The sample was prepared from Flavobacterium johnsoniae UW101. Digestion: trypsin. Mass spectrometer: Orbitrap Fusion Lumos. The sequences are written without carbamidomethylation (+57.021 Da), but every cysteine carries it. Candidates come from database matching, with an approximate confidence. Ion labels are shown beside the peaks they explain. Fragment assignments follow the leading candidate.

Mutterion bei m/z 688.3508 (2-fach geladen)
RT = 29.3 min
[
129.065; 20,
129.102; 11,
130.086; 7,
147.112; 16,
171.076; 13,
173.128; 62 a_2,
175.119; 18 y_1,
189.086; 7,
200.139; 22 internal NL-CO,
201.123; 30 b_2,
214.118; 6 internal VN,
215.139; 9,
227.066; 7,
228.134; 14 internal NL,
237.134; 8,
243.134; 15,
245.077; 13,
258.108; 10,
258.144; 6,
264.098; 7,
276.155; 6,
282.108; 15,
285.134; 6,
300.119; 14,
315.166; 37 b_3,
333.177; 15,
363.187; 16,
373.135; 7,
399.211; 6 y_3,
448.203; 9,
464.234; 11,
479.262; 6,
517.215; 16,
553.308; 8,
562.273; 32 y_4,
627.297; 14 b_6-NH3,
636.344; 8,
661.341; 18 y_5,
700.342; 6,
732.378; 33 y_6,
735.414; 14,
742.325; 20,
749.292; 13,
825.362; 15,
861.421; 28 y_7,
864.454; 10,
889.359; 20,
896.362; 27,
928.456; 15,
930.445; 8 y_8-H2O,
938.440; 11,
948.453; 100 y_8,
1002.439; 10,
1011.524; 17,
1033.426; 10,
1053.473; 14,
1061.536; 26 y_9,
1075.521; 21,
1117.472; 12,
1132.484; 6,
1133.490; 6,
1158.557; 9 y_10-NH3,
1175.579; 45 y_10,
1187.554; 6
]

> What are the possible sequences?
  TVNLSEAVYSHR, secure, 99%
Looks chimeric with: GAEDLM[Oxidation]DYTSEK/2 at m/z 687.79, with b_2 129.065, y_1 147.112, b_3 258.108, y_2 276.155, y_3 363.187, b_4 373.135, y_4 464.234, y_6 742.325, y_7 889.359, y_8 1002.439, y_9 1117.472